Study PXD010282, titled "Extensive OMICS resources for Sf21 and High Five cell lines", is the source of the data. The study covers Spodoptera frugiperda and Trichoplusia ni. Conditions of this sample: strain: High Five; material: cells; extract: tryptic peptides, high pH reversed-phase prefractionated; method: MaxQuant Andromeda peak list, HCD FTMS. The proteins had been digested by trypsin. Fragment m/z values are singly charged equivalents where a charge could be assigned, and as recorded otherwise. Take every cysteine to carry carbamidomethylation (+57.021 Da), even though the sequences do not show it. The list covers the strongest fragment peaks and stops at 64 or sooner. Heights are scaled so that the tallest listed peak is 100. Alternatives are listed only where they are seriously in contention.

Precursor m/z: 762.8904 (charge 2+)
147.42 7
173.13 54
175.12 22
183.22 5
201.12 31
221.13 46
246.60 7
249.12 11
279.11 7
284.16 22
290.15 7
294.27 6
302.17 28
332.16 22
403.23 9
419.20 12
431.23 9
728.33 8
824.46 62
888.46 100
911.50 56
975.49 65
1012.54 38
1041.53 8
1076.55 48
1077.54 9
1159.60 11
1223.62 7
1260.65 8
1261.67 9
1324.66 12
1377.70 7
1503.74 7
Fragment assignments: 175.12 -> y1 +R | 290.15 -> y2 +D | 403.23 -> y3 +I | 888.46 -> y8 | 975.49 -> y9 +S | 1076.55 -> y10 +T | 1223.62 -> y11 +F | 1324.66 -> y12 +T | 201.12 -> b2 +SI | 302.17 -> b3 +T | 824.46 -> y8-CH4SO | 911.50 -> y9-CH4SO | 1012.54 -> y10-CH4SO | 284.16 -> b3-H2O | 431.23 -> b4-H2O | 173.13 -> a2 | 221.13 -> internal TF-CO | 249.12 -> internal TF
Hits: {"SITFTSPAM(ox)AVIDR": 0.99}
PTMs: oxidation on M9; Share of listed intensity explained: 82%; Bond coverage: 8 of 13; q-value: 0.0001; Residues the ladder does not order: S1-I2, P7-V11